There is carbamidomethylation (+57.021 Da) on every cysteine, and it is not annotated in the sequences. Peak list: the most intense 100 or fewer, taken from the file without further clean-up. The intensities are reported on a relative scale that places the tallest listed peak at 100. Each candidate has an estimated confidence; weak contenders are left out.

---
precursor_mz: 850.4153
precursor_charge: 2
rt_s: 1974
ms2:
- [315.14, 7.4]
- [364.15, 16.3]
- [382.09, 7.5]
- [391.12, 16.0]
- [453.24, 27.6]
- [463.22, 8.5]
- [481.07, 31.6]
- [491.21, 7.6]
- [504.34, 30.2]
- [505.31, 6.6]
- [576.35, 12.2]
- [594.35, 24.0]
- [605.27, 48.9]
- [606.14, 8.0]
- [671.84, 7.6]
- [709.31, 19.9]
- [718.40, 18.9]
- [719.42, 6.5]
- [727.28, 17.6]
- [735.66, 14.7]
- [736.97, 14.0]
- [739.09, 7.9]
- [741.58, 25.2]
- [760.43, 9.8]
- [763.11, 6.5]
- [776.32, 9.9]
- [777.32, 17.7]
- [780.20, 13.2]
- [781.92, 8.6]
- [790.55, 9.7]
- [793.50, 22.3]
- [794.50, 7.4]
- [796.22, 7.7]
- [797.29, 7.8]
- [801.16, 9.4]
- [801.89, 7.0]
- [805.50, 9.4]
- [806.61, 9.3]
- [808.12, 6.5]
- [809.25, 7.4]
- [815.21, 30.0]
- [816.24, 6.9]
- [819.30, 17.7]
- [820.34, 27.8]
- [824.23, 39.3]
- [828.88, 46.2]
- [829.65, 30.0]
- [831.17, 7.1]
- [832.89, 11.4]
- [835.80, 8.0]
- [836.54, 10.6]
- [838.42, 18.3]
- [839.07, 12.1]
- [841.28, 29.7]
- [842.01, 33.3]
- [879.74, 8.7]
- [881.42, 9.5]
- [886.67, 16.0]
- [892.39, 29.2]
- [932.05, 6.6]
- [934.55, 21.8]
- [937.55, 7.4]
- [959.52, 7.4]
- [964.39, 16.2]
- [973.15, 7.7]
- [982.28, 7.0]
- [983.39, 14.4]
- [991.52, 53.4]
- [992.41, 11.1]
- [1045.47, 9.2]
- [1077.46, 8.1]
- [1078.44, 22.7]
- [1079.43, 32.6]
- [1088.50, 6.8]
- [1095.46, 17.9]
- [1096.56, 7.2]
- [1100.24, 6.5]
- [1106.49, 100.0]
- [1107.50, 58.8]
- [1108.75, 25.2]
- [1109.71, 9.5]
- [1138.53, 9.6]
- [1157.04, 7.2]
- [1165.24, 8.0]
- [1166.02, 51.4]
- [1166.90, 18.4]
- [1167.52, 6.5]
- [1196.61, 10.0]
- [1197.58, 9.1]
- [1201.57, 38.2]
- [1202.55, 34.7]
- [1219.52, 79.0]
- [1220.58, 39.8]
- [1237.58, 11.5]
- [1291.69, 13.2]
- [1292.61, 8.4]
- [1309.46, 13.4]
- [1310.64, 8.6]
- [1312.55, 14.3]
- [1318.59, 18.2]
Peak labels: 364.15 b3-H2O+, 382.09 b3+, 391.12 y3+, 453.24 a4+, 463.22 b4-H2O+, 481.07 b4+, 504.34 y4+, 505.31 y4+ M+1, 576.35 b5-H2O+, 594.35 b5+, 605.27 y5+, 606.14 y5+ M+1, 709.31 b6+, 718.40 y6+, 719.42 y6+ M+1, 741.58 y13++, 819.30 y7+, 841.28 precursor-H2O++, 881.42 b8+, 934.55 y8+, 964.39 b9-H2O+, 982.28 b9+, 991.52 y9+, 992.41 y9+ M+1, 1077.46 b10-H2O+, 1088.50 y10-H2O+, 1095.46 b10+, 1096.56 b10+ M+1, 1106.49 y10+, 1107.50 y10+ M+1, 1196.61 b11+, 1197.58 b11+ M+1, 1219.52 y11+, 1220.58 y11+ M+1, 1291.69 b12-H2O+, 1292.61 b12-H2O+ M+1, 1309.46 b12+, 1310.64 b12+ M+1, 1318.59 y12+
Sequences that fit:
1. MSYVIDGDTLTLTDR (99%)
Modifications: none; Monoisotopic mass: 1698.8135 Da; Matched intensity: 48%; Precursor neutral mass: 1698.816 Da; Order taken from the database: M1-S2, T13-R15

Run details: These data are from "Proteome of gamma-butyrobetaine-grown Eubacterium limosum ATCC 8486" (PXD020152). Sampled organism(s): Eubacterium limosum. Sample conditions: strain: ATCC 8486; genome: CP019962.1; material: cells; treatment: gamma-butyrobetaine as growth substrate; dose: 50 mM; medium: defined anaerobic low salt medium. Protease: trypsin. MS instrument: Orbitrap Fusion. Fragment tolerance: 0.5 m/z.